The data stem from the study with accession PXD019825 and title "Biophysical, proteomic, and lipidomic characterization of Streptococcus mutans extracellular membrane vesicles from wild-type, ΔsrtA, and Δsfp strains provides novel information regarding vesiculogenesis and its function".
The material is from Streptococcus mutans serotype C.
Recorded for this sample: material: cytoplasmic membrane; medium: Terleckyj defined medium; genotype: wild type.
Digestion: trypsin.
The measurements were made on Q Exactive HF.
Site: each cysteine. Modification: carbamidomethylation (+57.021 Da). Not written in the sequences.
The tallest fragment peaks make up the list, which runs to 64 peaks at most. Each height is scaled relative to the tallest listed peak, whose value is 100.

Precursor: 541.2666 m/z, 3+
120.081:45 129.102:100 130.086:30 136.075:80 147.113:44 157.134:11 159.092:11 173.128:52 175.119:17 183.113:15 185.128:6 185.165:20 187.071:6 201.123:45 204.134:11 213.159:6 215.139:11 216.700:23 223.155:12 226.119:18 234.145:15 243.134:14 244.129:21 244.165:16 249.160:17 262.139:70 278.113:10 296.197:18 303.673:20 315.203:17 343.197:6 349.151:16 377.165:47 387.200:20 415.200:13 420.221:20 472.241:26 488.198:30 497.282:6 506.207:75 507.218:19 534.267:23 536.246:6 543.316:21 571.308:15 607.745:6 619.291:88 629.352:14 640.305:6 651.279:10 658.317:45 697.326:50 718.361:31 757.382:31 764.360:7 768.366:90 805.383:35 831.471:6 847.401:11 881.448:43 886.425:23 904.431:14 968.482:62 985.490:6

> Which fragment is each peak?
120.081	imm F
129.102	y1-H2O
130.086	y1-NH3
147.113	y1
187.071	b2
244.129	y2-H2O
262.139	y2
343.197	internal-VKD
377.165	y3
415.200	b4-H2O
472.241	internal-KDVE
488.198	y4-H2O
506.207	y4
619.291	y5
658.317	b6-H2O
718.361	y6
757.382	b7-H2O
847.401	y7
886.425	b8-H2O
904.431	b8
985.490	b9-H2O

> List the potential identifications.
EGFVKDVEVIEDDK (confidence 99%)

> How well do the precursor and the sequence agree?
From the calculated m/z, 541.2700, an error of -6.4 ppm follows.

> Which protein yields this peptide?
Small ribosomal subunit protein uS8 (rpsH, Q8DS27), residues 43 to 56.

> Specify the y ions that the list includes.
y1, y2, y3, y4, y5, y6 and y7.

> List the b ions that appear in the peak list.
b2 and b8.